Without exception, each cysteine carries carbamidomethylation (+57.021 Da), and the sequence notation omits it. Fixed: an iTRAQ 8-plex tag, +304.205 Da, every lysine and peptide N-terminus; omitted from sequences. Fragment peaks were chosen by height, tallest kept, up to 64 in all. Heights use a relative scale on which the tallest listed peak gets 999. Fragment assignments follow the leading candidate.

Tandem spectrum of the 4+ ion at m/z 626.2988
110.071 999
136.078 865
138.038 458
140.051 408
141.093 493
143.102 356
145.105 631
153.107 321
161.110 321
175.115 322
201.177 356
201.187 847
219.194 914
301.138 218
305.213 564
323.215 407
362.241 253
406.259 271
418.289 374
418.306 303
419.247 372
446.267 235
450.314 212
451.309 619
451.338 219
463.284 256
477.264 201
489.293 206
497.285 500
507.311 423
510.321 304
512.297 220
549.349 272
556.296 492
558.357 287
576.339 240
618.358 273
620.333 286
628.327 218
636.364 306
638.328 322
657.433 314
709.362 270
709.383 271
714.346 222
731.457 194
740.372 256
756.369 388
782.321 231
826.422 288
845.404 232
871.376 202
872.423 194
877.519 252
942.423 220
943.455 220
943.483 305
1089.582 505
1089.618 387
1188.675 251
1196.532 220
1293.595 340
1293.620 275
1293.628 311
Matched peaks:
110.071 Imm-H
305.213 whole tag
406.259 b1
489.293 b2-H2O
507.311 b2
512.297 y4
620.333 b3-H2O
709.383 b4
756.369 y6
871.376 y7
1196.532 y10
1293.595 y11
Assignment: TTMALGESNPPDIDEDLHSR (prob. 0.90)
Chemical formula: C97[13C]7H168N29[15N]O39S | Precursor mass error: -14.0 ppm | Share of listed intensity explained: 20% | Bond coverage: 8 of 19 | Measured neutral mass: 2501.166 Da | Order not fixed by the main ion series: M3-A4, L5-N9, P11-I13, E15-D16, L17-R20

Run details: Species of origin: Arachis hypogaea. Sample details: run type: fraction series; material: shell; extract: high-pH reversed-phase peptide fraction; itraq channels: mixed treatment conditions. Peptides were generated by digestion with trypsin. Measured on TripleTOF 5600.